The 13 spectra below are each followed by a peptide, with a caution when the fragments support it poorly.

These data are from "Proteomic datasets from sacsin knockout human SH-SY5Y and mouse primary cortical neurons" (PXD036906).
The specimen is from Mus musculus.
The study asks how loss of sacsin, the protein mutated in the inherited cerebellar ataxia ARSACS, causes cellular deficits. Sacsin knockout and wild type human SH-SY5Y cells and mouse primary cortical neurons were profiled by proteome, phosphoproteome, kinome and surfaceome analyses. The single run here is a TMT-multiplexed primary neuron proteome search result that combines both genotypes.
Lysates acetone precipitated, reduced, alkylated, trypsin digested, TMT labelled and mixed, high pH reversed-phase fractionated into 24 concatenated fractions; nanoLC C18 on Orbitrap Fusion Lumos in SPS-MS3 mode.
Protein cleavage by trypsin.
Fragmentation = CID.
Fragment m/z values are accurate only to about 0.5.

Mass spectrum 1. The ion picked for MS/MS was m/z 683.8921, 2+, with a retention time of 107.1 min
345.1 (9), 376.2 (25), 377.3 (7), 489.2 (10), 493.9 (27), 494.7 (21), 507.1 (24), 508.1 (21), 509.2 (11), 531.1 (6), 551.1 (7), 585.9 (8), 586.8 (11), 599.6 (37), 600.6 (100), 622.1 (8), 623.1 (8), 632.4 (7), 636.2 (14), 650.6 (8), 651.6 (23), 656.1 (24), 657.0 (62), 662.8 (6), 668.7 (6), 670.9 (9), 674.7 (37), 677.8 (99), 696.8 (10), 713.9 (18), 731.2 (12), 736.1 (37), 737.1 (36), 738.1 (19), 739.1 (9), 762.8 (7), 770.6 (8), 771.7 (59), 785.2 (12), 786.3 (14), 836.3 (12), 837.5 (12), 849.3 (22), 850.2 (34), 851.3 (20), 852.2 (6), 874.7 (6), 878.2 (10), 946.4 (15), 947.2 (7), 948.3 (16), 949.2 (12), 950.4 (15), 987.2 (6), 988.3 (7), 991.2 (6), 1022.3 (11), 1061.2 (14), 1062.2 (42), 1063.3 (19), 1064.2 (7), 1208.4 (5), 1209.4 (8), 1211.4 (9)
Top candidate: [+229.1629]-DWVTPYK[+229.1629]
Est. probability: 0.55
Alternatives: [+229.1629]-DWAEFLK[+229.1629] (prob. 0.05)
Interpreted peaks (first sequence): 674.7 [prec-H2O++]; 376.2 [y1]; 636.2 [y3]; 836.3 [y5]; 345.1 [b1]; 377.3 [y1 13C]

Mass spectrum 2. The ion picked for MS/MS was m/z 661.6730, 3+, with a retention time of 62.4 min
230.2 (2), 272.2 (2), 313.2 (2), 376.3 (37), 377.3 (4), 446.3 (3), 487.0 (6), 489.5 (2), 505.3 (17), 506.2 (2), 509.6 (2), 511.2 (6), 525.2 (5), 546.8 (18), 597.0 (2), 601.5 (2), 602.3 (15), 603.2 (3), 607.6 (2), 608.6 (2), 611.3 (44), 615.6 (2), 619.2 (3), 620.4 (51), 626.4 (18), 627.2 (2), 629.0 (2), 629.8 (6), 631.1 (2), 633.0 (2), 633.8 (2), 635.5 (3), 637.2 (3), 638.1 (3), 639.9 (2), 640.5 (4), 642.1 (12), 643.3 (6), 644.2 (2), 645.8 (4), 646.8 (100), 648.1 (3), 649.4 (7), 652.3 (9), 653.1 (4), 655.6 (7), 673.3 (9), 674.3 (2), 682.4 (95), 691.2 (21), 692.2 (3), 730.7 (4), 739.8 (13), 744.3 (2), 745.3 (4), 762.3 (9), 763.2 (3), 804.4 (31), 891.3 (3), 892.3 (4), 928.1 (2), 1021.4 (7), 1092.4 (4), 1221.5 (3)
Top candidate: [+229.1629]-ATSQQFEAEAADEK[+229.1629]
Est. probability: 0.99
Interpreted peaks: 646.8 [b10++]; 682.4 [b11++]; 620.4 [y3]; 611.3 [b9++]; 376.3 [y1]; 804.4 [b13++]; 691.2 [y4]; 505.3 [y2]; 602.3 [y3-H2O or b9-H2O++]; 739.8 [b12++]; 762.3 [y5]; 673.3 [y4-H2O or b11-H2O++]; 1021.4 [b7]; 511.2 [b7++]; 1092.4 [b8]; 892.3 [b6]; 377.3 [y1 13C]; 692.2 [y4 13C]; 446.3 [y6++]; 891.3 [y6]; 763.2 [y5 13C]; 1221.5 [b9]; 506.2 [y2 13C]

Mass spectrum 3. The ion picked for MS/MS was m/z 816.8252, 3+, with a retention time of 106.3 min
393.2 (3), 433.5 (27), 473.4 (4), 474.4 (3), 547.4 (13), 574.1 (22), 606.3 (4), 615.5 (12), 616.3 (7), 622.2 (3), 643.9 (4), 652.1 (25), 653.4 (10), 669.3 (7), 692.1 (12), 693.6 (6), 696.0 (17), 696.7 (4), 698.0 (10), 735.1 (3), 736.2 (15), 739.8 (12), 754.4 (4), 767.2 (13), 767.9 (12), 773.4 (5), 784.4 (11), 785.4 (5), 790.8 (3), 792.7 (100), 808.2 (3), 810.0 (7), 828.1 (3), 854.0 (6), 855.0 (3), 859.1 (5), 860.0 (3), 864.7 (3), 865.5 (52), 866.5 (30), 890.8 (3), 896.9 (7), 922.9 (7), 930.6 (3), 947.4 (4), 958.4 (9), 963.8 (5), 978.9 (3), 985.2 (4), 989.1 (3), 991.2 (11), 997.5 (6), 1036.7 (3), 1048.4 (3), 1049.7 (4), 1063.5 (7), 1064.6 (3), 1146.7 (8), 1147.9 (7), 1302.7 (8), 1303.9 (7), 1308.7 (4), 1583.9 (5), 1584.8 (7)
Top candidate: [+229.1629]-AEPAAPPVTPAAPALPPVVPK[+229.1629]
Est. probability: 0.90
Interpreted peaks: 792.7 [b15++]; 865.5 [y6]; 866.5 [y6 13C]; 433.5 [y6++]; 652.1 [b12++]; 574.1 [y9++]; 736.2 [b14++]; 653.4 [y4-H2O]; 1302.7 [b12]; 1146.7 [y9]; 1063.5 [b9]; 669.3 [b5]; 1303.9 [b12 13C]; 1147.9 [y9 13C]; 693.6 [y12++]; 1583.9 [b15]; 1049.7 [y8]; 473.4 [y2]; 1064.6 [b9 13C]; 890.8 [y16++]

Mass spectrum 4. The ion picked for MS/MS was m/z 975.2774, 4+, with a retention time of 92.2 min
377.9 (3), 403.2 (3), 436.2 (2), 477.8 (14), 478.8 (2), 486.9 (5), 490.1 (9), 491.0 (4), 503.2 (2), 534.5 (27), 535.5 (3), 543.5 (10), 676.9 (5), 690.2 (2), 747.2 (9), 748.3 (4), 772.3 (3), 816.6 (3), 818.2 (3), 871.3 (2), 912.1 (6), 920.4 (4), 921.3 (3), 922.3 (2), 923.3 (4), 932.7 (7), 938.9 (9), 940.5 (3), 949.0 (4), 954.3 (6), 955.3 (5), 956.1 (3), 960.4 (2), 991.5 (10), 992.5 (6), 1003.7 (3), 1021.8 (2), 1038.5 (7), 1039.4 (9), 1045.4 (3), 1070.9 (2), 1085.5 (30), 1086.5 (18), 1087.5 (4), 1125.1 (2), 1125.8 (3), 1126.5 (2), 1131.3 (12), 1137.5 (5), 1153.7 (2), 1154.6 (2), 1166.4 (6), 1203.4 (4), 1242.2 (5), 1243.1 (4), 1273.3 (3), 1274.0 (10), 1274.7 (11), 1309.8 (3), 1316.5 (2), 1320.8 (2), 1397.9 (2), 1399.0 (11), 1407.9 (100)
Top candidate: [+229.1629]-DSAPTAVTIPVAPTVVNAAAPSTTTLTTTTAGTVSEVR
Est. probability: 0.90
Interpreted peaks: 1085.5 [b9]; 1086.5 [b9 13C]; 543.5 [b9++]; 1274.0 [y26++]; 747.2 [y7]; 938.9 [y19-NH3++ or y19-H2O++]; 490.1 [y4]; 1038.5 [b20++]; 748.3 [y7 13C]; 491.0 [y4 13C]; 772.3 [b6]; 403.2 [y3]; 818.2 [y8]; 503.2 [b3]; 1125.1 [y23++]; 690.2 [y6]

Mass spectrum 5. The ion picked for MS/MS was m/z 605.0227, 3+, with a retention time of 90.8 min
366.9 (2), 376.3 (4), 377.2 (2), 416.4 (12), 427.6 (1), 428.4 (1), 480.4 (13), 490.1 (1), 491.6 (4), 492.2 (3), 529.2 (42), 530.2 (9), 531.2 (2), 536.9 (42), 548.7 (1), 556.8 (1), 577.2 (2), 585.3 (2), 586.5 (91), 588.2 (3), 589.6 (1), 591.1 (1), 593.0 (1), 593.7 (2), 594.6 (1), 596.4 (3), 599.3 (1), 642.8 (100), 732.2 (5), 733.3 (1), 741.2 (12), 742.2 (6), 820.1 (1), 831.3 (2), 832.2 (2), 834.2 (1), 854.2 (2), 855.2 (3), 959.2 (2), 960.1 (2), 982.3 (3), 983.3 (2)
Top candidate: [+229.1629]-NFQIVQLVIPQER
Est. probability: 0.99
Interpreted peaks: 642.8 [b9++]; 586.5 [b8++]; 536.9 [b7++]; 529.2 [y4]; 480.4 [b6++]; 416.4 [b5++]; 741.2 [y6]; 530.2 [y4 13C]; 742.2 [y6 13C]; 732.2 [b4]; 491.6 [y8++]; 982.3 [y8]; 854.2 [y7]; 983.3 [y8 13C]; 733.3 [b4 13C]

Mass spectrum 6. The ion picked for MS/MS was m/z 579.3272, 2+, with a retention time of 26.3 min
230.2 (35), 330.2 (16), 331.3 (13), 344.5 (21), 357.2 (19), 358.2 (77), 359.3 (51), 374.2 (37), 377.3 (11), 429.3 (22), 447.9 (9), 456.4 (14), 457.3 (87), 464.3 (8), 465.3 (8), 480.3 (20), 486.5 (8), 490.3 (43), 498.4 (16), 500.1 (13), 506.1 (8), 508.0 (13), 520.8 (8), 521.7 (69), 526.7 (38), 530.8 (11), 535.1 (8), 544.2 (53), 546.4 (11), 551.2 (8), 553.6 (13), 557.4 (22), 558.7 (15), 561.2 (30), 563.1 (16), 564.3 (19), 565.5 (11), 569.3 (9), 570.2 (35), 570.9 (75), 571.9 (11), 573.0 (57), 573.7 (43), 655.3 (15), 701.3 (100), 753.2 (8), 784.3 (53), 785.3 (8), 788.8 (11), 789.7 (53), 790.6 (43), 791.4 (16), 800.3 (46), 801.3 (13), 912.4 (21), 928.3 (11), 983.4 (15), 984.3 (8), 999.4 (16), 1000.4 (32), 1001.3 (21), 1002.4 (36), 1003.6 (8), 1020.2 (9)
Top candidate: [+229.1629]-QVPTEQAR
Est. probability: 0.99
Interpreted peaks: 701.3 [y6]; 457.3 [b2]; 358.2 [b1]; 784.3 [b5]; 800.3 [y7]; 374.2 [y3]; 570.2 [prec-H2O++]; 429.3 [a2]; 912.4 [b6]; 357.2 [y3-NH3]; 330.2 [a1]; 983.4 [b7]; 655.3 [b4]; 801.3 [y7 13C]; 984.3 [b7 13C]; 785.3 [b5 13C]

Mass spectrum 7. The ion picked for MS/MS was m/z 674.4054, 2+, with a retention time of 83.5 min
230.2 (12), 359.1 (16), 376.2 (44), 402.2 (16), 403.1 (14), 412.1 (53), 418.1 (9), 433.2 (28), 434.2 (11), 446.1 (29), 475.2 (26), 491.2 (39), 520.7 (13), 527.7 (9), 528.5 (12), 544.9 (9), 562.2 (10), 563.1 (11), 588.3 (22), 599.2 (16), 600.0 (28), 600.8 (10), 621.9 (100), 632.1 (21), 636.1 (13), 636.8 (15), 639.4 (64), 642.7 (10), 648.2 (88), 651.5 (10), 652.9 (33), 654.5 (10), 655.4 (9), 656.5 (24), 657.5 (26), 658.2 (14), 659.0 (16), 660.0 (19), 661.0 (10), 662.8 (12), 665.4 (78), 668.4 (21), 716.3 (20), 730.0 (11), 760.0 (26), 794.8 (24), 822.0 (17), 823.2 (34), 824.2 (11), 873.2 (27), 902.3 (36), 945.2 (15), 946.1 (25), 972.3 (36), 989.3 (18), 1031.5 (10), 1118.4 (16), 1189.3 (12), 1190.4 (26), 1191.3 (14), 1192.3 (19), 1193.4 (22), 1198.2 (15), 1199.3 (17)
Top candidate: [+229.1629]-SEWQLVK[+229.1629]
Est. probability: 0.99
Interpreted peaks: 665.4 [prec-H2O++]; 376.2 [y1]; 972.3 [b6]; 902.3 [y5]; 446.1 [b2]; 873.2 [b5]; 760.0 [b4]; 475.2 [y2]; 588.3 [y3]; 632.1 [b3]; 716.3 [y4]; 359.1 [y1-NH3 or y4++]; 1031.5 [y6]; 418.1 [a2]

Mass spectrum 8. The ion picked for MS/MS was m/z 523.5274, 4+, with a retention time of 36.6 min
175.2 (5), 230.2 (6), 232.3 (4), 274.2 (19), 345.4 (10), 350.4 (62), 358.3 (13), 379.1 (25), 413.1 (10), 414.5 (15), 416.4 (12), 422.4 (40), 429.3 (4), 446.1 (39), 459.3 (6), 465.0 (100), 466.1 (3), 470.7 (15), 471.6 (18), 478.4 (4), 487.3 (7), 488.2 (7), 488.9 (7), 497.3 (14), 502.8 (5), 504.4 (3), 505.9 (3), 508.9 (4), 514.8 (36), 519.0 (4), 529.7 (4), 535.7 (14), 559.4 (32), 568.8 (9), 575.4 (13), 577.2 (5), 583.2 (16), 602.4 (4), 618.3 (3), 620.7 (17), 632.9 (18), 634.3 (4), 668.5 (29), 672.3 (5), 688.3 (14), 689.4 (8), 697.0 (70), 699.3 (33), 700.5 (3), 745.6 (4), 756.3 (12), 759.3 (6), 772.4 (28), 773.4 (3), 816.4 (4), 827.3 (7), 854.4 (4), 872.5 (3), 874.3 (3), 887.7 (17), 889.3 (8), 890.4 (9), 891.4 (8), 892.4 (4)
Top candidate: [+229.1629]-LREHGNEAQAGPDAALGR
Est. probability: 0.99
Interpreted peaks: 465.0 [b11+++]; 697.0 [b11++]; 350.4 [y7++]; 422.4 [b9+++]; 446.1 [b10+++]; 699.3 [y7]; 559.4 [b14+++]; 668.5 [b10++]; 632.9 [b9++]; 583.2 [b15+++]; 414.5 [y9++]; 535.7 [b13+++]; 756.3 [y8]; 416.4 [y4]; 345.4 [y3]; 568.8 [b8++]; 827.3 [y9]; 487.3 [y5]; 175.2 [y1]; 602.4 [y6]; 745.6 [b12++]; 232.3 [y2]; 478.4 [y10++]; 700.5 [y7 13C]

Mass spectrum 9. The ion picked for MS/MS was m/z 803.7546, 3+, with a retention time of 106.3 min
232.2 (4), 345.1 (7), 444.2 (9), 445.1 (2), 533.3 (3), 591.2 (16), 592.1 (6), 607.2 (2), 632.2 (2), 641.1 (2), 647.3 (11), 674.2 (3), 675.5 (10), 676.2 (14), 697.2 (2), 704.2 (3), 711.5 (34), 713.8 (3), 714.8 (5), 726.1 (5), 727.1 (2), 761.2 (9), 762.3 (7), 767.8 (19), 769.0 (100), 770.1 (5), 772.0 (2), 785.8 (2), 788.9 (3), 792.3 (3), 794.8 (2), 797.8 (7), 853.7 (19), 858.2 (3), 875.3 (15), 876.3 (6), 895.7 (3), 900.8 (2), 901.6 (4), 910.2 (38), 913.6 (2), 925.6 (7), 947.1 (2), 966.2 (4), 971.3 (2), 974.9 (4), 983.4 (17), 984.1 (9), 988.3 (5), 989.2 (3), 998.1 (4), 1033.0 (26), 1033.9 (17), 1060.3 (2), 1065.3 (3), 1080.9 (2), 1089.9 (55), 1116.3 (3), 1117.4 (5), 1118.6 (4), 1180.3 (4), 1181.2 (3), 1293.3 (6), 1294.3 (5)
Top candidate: [+229.1629]-EEADEYVDIGALNGIFVLGR
Est. probability: 0.90
Interpreted peaks: 1089.9 [b18++]; 910.2 [b15++]; 711.5 [b11++]; 1033.0 [b17++]; 767.8 [b12++]; 853.7 [b14++]; 983.4 [b16++]; 591.2 [y5]; 875.3 [y8]; 676.2 [b10++]; 647.3 [b9++]; 444.2 [y4]; 761.2 [y7]; 345.1 [y3]; 876.3 [y8 13C]; 592.1 [y5 13C]; 1293.3 [b9]; 988.3 [y9]; 1294.3 [b9 13C]; 966.2 [b6]; 1180.3 [b8]; 989.2 [y9 13C]; 1181.2 [b8 13C]; 704.2 [y6]; 1065.3 [b7]; 674.2 [b4]; 445.1 [y4 13C]

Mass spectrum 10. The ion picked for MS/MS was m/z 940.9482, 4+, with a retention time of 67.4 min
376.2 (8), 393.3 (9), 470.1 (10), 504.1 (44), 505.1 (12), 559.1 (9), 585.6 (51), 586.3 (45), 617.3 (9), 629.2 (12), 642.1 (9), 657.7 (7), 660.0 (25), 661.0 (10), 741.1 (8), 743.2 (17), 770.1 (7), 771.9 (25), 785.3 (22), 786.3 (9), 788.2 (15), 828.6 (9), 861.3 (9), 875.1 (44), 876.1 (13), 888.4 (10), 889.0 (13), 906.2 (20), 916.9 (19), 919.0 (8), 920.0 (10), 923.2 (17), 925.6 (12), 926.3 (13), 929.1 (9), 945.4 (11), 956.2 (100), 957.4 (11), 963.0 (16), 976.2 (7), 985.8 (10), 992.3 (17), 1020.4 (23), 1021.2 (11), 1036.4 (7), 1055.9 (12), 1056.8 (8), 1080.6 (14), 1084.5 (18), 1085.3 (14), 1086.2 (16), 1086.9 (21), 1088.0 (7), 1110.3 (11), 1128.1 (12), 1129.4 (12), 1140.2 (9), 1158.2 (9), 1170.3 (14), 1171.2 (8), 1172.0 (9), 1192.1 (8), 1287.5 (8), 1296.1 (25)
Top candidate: [+42.0106]-AESSAATQSPSVSSSSSGAEPSALGGGGGSPGAC[+57.0215]PALGAK[+229.1629]
Est. probability: 0.99
Interpreted peaks: 956.2 [y20++]; 585.6 [y10++]; 504.1 [y3]; 875.1 [b9]; 1296.1 [b30++]; 771.9 [y16++]; 660.0 [b7]; 1020.4 [y21++]; 785.3 [y6]; 916.9 [b20-H2O++]; 1084.5 [y23++]; 743.2 [y15++]; 788.2 [b8]; 926.3 [b20++]; 876.1 [b9 13C]; 629.2 [y11++]; 1128.1 [y24++]; 1055.9 [y22++]; 505.1 [y3 13C]; 1129.4 [b25-H2O++]; 945.4 [y7]; 1110.3 [b24++]; 661.0 [b7 13C]; 786.3 [y6 13C]; 642.1 [b7-H2O]; 559.1 [b6]; 617.3 [y4]; 376.2 [y1]; 770.1 [b8-H2O]; 657.7 [y12++]

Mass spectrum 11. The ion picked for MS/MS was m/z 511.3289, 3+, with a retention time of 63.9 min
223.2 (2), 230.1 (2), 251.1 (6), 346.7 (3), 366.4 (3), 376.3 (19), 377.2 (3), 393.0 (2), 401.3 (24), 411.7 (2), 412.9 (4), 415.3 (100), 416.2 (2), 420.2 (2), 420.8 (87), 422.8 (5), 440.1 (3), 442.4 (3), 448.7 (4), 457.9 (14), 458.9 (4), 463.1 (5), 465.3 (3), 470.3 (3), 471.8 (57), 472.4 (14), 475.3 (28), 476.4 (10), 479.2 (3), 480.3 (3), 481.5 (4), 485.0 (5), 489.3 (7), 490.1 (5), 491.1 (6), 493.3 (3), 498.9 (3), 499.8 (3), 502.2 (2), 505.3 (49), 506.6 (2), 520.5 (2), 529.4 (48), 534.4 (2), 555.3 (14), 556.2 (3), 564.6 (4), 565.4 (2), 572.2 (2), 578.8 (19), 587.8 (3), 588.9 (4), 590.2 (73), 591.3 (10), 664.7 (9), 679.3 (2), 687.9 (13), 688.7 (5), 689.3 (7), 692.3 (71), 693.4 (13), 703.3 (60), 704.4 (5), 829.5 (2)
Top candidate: [+229.1629]-VLLHHLDVK[+229.1629]
Est. probability: 0.99
Interpreted peaks: 415.3 [b5++]; 420.8 [y5++]; 590.2 [y3]; 692.3 [b4]; 703.3 [y4]; 471.8 [b6++]; 505.3 [prec-H2O+++]; 529.4 [b7++]; 475.3 [y2]; 578.8 [b8++]; 376.3 [y1]; 555.3 [b3]; 693.4 [b4 13C]; 476.4 [y2 13C]; 591.3 [y3 13C]; 489.3 [y6++]; 704.4 [y4 13C]; 346.7 [b4++]; 442.4 [b2]; 556.2 [b3 13C]; 377.2 [y1 13C]; 572.2 [y3-H2O]; 829.5 [b5]

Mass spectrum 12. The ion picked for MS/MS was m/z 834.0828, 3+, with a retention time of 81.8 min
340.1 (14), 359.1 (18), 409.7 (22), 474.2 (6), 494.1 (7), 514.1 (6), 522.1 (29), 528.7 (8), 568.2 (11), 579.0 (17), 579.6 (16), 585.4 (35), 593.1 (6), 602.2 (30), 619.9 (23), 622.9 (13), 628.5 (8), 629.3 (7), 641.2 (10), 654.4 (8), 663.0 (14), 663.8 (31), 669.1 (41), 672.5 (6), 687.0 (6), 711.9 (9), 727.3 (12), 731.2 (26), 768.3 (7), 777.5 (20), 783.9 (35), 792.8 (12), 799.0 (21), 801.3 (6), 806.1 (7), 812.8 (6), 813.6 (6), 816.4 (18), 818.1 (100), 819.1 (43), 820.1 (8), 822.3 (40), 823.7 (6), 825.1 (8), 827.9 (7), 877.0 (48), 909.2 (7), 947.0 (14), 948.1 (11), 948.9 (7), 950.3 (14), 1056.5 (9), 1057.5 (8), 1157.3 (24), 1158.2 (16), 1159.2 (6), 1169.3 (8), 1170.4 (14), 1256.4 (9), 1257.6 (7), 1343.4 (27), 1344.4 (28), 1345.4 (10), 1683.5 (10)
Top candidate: [+229.1629]-QPLPDEFLSSPLEPGAC[+57.0215]NGSR
Est. probability: 0.90
Interpreted peaks: 818.1 [y8]; 819.1 [y8 13C]; 585.4 [b8++]; 1344.4 [b10 13C]; 1343.4 [b10]; 1157.3 [y11]; 409.7 [y8++]; 777.5 [b12++]; 579.0 [y11++]; 1158.2 [y11 13C]; 947.0 [y9]; 622.9 [y12++]; 568.2 [b3]; 1056.5 [b7]; 711.9 [b11-H2O++]; 1256.4 [b9]; 1169.3 [b8]; 528.7 [b7++]; 1057.5 [b7 13C]; 768.3 [b12-H2O++]; 1257.6 [b9 13C]; 827.9 [prec-H2O+++]; 672.5 [b10++]; 474.2 [y9++]; 593.1 [y5]

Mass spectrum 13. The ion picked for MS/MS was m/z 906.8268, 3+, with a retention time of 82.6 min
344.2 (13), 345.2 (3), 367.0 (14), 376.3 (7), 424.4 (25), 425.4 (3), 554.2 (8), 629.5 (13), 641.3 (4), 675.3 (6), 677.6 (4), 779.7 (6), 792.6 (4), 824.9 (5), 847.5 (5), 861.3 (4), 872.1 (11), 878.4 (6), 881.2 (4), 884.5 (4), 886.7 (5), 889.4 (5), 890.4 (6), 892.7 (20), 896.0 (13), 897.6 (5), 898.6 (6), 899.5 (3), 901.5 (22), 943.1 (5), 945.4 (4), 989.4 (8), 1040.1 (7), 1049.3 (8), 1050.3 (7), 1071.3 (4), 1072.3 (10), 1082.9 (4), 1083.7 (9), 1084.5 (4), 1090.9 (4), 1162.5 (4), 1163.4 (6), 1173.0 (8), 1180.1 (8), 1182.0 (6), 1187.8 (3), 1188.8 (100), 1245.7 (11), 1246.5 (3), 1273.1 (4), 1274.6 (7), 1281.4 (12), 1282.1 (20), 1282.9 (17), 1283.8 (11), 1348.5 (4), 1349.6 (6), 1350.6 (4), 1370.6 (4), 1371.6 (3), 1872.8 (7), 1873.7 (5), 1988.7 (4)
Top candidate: [+229.1629]-NPLSTSNQWLWISDDTVRK[+229.1629]
Est. probability: 0.99
Interpreted peaks: 424.4 [y5++]; 367.0 [y4++]; 629.5 [b9++]; 344.2 [b1]; 989.4 [y14++]; 554.2 [b3]; 1049.3 [y7]; 376.3 [y1]; 847.5 [y5]; 1348.5 [y9]; 1082.9 [y16++]; 1370.6 [b10]; 1071.3 [b8]; 641.3 [b4]; 1162.5 [y8]; 1371.6 [b10 13C]